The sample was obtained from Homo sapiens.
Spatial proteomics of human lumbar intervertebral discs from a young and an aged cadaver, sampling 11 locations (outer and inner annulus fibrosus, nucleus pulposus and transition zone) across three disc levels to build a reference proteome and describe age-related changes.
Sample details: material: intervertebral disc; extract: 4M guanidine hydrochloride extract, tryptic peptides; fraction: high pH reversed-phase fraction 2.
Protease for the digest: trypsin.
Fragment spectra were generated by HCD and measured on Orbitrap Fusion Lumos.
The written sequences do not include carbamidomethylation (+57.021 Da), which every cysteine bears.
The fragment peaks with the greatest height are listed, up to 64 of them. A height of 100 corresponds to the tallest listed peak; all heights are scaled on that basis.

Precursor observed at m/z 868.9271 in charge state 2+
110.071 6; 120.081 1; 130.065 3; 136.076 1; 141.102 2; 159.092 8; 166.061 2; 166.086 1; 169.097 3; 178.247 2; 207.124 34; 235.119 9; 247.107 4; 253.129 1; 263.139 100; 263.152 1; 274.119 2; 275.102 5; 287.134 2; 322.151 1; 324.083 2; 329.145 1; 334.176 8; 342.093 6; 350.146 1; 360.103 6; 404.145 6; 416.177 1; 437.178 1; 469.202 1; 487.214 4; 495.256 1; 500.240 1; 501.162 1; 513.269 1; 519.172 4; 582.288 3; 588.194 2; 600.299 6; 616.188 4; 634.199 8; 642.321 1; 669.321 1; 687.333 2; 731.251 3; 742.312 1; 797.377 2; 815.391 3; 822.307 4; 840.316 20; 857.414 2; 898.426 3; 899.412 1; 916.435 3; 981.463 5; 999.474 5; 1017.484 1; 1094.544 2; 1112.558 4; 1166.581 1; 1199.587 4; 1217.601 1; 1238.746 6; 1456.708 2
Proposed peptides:
1. TGQEALSQTTISWAPF [0.99]
Mods: none; Monoisotopic mass: 1735.8417 Da; Mass error: -1.2 ppm; Intensity explained: 53%; Protein: Fibronectin (FN1, P02751); Location: 2202-2217; Measured neutral mass: 1735.840 Da; Residues whose order the peaks leave open: T1-Q3, I11-S12
Fragment assignments: [(166.086, "y1"), (263.139, "y2"), (334.176, "y3"), (287.134, "b3"), (416.177, "b4"), (487.214, "b5"), (600.299, "b6"), (687.333, "b7"), (815.391, "b8"), (916.435, "b9"), (1017.484, "b10"), (1217.601, "b12"), (469.202, "b5-H2O"), (582.288, "b6-H2O"), (669.321, "b7-H2O"), (797.377, "b8-H2O"), (898.426, "b9-H2O"), (899.412, "b9-NH3"), (999.474, "b10-H2O"), (1112.558, "b11-H2O"), (1199.587, "b12-H2O"), (1456.708, "b14-H2O"), (141.102, "AP-CO internal"), (169.097, "AP internal"), (274.119, "SW internal"), (329.145, "QEA internal"), (120.081, "F immonium"), (159.092, "W immonium")]